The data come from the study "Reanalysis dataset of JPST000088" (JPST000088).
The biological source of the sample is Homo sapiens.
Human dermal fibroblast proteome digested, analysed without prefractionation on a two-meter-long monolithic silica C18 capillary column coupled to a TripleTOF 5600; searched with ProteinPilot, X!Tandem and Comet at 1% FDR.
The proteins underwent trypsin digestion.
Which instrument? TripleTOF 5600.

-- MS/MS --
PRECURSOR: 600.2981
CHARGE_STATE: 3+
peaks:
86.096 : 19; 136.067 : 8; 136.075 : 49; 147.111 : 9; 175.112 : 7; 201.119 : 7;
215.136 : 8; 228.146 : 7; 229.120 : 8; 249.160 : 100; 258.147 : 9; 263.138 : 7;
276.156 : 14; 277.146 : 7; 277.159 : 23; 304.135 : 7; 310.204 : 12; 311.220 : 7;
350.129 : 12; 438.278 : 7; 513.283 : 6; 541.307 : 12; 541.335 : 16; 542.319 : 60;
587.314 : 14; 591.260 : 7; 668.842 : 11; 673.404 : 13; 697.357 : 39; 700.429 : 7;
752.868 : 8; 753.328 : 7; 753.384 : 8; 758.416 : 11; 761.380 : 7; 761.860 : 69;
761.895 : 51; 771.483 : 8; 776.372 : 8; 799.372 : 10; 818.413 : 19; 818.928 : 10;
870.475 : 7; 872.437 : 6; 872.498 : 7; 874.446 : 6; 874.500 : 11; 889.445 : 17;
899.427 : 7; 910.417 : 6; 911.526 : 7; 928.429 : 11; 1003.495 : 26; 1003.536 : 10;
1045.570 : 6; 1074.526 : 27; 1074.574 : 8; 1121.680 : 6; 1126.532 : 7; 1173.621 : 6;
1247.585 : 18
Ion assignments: 147.111 is y1 +K | 276.156 is y2 +E | 776.372 is y6 | 889.445 is y7 +L | 1003.495 is y8 +N | 1074.526 is y9 +A | 668.842 is y11^2 +YV | 697.357 is y12^2 +G | 761.860 is y13^2 +E | 818.413 is y14^2 +L | 277.159 is b2 +YL | 910.417 is b8 | 258.147 is y2-H2O | 752.868 is y13-H2O^2 | 249.160 is a2 | 86.096 is imm. L/I | 136.075 is imm. Y
Candidates, best first: {"YLEGYVANLNRDDEK": "99%"}
Modified residues: none
Calculated mass: 1797.8533 Da
Precursor mass error: +10.6 ppm
Intensity explained: 49%
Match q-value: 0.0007
Species: Homo sapiens
Measured neutral mass: 1797.872 Da
Residues the ladder does not order: Y5-V6, N10-D13